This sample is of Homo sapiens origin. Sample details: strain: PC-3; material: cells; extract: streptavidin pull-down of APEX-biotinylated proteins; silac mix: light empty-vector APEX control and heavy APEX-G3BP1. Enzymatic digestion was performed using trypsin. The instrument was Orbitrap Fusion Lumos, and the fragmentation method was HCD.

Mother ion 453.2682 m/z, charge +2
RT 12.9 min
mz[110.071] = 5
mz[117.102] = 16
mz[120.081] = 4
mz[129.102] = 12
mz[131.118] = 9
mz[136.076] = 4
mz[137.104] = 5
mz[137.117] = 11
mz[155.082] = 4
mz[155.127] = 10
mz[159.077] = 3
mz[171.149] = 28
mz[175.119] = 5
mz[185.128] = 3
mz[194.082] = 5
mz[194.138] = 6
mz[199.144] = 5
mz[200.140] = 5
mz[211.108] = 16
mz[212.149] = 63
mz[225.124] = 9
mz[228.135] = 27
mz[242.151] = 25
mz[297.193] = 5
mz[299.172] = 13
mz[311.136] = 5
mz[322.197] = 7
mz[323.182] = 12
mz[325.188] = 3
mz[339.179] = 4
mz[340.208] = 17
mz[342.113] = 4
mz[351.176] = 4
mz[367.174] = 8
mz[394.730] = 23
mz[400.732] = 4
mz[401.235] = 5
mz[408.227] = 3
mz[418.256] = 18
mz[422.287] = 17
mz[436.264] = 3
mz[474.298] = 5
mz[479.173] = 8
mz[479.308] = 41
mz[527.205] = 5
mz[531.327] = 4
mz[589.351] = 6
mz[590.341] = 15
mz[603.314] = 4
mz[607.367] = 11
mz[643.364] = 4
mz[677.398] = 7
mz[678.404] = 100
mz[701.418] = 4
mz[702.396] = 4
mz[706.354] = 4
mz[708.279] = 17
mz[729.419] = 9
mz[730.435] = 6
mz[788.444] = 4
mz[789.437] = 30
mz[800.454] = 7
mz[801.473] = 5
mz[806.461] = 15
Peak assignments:
155.127 y1
422.287 y4
479.308 y5
607.367 y6
678.404 y7
806.461 y8
228.135 b2
299.172 b3
137.117 y1-18
590.341 y6-17
789.437 y8-17
211.108 b2-17
200.140 a2
325.188 int. GPGL
Rank 1: VQAQGPGLK(+8) (good, 95%)
Modifications: a heavy SILAC label on K9 | Precursor mass error: -0.4 ppm | Backbone bonds with an ion: 6 of 8 | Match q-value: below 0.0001 | Protein: Filamin-B (FLNB, O75369) | Taxon: Homo sapiens | Measured neutral mass: 904.522 Da | Stretches of unproven order: P6-L8